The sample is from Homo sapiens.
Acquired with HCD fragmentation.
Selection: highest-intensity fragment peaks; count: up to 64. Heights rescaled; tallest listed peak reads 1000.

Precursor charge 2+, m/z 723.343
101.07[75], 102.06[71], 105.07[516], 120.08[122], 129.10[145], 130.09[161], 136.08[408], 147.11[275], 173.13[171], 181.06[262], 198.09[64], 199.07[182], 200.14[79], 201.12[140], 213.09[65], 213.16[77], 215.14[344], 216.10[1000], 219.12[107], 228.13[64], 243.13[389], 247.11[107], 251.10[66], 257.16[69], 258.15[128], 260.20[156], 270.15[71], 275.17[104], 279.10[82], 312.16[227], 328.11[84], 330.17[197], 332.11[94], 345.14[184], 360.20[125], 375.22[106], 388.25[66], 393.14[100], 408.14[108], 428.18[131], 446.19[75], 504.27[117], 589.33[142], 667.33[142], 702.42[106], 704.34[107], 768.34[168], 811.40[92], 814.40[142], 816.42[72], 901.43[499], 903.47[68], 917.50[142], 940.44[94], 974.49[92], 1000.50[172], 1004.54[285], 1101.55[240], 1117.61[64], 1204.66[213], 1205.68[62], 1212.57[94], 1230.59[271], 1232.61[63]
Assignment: SQETVSFYEDLK
Est. probability: 99%
Modified residues: none
Molecular formula: C64H96N14O24
Theoretical neutral mass: 1444.6722 Da
Protein: Multiple inositol polyphosphate phosphatase 1 (MINPP1, Q9UNW1)
Position in protein: 448-459
Neutral mass: 1444.671 Da
Peaks accounted for:
216.10 → b(2)
901.43 → y(7)
136.08 → imm Y
147.11 → y(1)
1230.59 → y(10)
1101.55 → y(9)
312.16 → internal ETV-H2O
330.17 → internal ETV
345.14 → b(3)
199.07 → b(2)-NH3
1000.50 → y(8)
173.13 → internal TV-CO
130.09 → y(1)-NH3
260.20 → y(2)
129.10 → y(1)-H2O
667.33 → y(5)
814.40 → y(6)
201.12 → internal TV
428.18 → b(4)-H2O
120.08 → imm F
504.27 → y(4)
408.14 → internal YED
375.22 → y(3)
1212.57 → y(10)-H2O
328.11 → b(3)-NH3
446.19 → b(4)
101.07 → imm Q
102.06 → imm E
198.09 → b(2)-H2O